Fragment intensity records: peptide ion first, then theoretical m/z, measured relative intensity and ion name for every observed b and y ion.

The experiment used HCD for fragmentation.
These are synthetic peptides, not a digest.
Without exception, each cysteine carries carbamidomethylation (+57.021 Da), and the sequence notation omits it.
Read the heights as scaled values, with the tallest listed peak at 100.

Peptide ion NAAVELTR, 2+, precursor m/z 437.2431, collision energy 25
175.1190 3 y1
186.0873 48 b2
257.1244 31 b3
276.1666 5 y2
309.1845 6 y5++
344.7030 1 y6++
356.1928 5 b4
380.2216 2 y7++
389.2507 12 y3
485.2354 1 b5
518.2933 48 y4
617.3617 68 y5
688.3988 100 y6
759.4359 7 y7

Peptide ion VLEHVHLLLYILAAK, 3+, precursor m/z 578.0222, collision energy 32
147.1128 100 y1
289.1870 55 y3
289.6685 27 b5++
414.7400 79 b7++
515.3552 55 y5
527.8240 73 b9++
678.4185 53 y6
760.4534 81 y13++
791.5026 82 y7
816.9954 92 y14++
904.5866 63 y8

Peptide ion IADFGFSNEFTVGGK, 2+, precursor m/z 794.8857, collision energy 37
147.1128 16 y1
185.1284 55 b2
204.1343 21 y2
261.1557 100 y3
300.1554 89 b3
360.2242 55 y4
447.2238 1 b4
461.2718 60 y5
504.2453 3 b5
608.3402 39 y6
737.3828 15 y7
851.4258 16 y8
938.4578 41 y9
1085.5262 13 y10
1142.5476 27 y11
1289.6161 7 y12
1404.6431 5 y13
1475.6802 2 y14

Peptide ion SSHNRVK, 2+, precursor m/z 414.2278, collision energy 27
147.1128 17 y1
175.0713 4 b2
291.6408 12 b5++
312.1302 4 b3
327.1957 100 y5++
341.1750 13 b6++
370.7117 29 y6++
402.2823 4 y3
516.3253 37 y4
653.3842 18 y5
681.3427 4 b6

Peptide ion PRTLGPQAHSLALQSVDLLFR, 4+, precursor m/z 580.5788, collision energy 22
175.1190 4 y1
218.1394 1 y3++
254.1611 1 b2
274.6814 2 y4++
322.1874 22 y2
332.1949 3 y5++
375.7165 1 b7++
381.7291 8 y6++
410.5632 4 b12+++
411.2350 2 b8++
425.2451 5 y7++
435.2714 31 y3
448.2578 7 b13+++
479.7645 1 b9++
489.2744 5 y8++
490.9440 27 b14+++
519.9547 21 b15+++
523.2805 1 b10++
548.3555 22 y4
552.9775 1 b16+++
579.8226 4 b11++
591.3198 11 b17+++
615.3411 58 b12++
629.0145 2 b18+++
663.3824 100 y5
666.7092 1 b19+++
671.8831 62 b13++
681.3930 3 y12++
735.9124 31 b14++
762.4509 12 y6
779.4285 28 b15++
821.4628 1 b8
828.9626 2 b16++
849.4703 27 y15++
849.4828 27 y7
886.4761 11 b17++
943.0181 2 b18++
977.5414 1 y8

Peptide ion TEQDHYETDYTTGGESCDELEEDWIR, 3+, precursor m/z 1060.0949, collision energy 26
175.1190 39 y1
474.2823 71 y3
589.3093 35 y4
718.3519 63 y5
847.3945 98 y6
847.8517 32 y14++
948.8995 22 y16++
960.4785 89 y7
1089.5211 32 y8
1119.4225 82 b9
1204.5481 95 y9
1282.4858 69 b10
1364.5787 60 y10
1451.6107 100 y11
1637.6748 31 y13
1694.6963 34 y14

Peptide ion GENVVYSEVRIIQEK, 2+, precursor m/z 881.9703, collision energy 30
147.1128 16 y1
187.0713 13 b2
276.1554 14 y2
301.1143 61 b3
400.1827 69 b4
404.2140 16 y3
499.2511 20 b5
517.2980 4 y4
630.3821 4 y5
632.8484 12 y10++
662.3144 4 b6
682.3826 17 y11++
731.9169 8 y12++
786.4832 11 y6
788.9383 18 y13++
885.5516 14 y7
1014.5942 15 y8
1101.6262 50 y9
1133.5586 3 b10
1264.6896 100 y10
1359.7267 15 b12
1363.7579 52 y11
1462.8264 3 y12
1487.7853 9 b13
1616.8279 4 b14

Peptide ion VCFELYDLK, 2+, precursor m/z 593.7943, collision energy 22
147.1128 7 y1
260.1064 74 b2
260.1969 15 y2
375.2238 6 y3
407.1747 8 b3
536.2173 4 b4
538.2871 9 y4
544.2601 31 y8++
651.3712 7 y5
780.4138 18 y6
927.4822 100 y7
1087.5128 11 y8

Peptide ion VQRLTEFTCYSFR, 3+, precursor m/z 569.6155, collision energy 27
175.1190 7 y1
228.1343 5 b2
286.6450 5 y4++
322.1874 9 y2
364.2085 11 b6++
366.6603 21 y5++
384.2354 5 b3
409.2194 41 y3
417.1842 17 y6++
437.7427 10 b7++
488.2665 11 b8++
490.7184 8 y7++
497.3195 2 b4
572.2827 87 y4
598.3671 11 b5
727.4097 69 b6
732.3134 100 y5
740.3561 17 y11++
804.3854 20 y12++
833.3610 59 y6
874.4781 36 b7
975.5258 20 b8
980.4294 16 y7
1109.4720 4 y8
1135.5564 5 b9

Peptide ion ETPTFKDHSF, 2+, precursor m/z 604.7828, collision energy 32
166.0863 11 y1
231.0975 13 b2
253.1183 13 y2
390.1772 11 y3
441.2112 6 y7++
489.7376 100 y8++
505.2041 11 y4
522.2433 5 b9++
540.2615 9 y9++
633.2991 19 y5
780.3675 28 y6
881.4152 36 y7
978.4680 49 y8

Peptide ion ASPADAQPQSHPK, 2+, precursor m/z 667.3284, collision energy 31
159.0764 2 b2
244.1656 16 y2
256.1292 2 b3
327.1663 5 b4
381.2245 2 y3
442.1932 1 b5
468.2565 2 y4
504.2489 2 y9++
513.2303 4 b6
539.7675 1 y10++
588.2938 100 y11++
631.8098 6 y12++
641.2889 2 b7
693.3679 73 y6
821.4265 9 y7
892.4636 14 y8
1007.4905 24 y9
1078.5276 14 y10
1090.4912 2 b11
1175.5803 7 y11

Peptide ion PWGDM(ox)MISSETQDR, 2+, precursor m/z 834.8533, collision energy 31
175.1190 100 y1
284.1393 47 b2
341.1608 7 b3
456.1878 24 b4
519.2521 11 y4
735.3268 30 y6
822.3588 75 y7
935.4429 35 y8
1066.4834 29 y9
1213.5188 9 y10
1385.5671 32 y12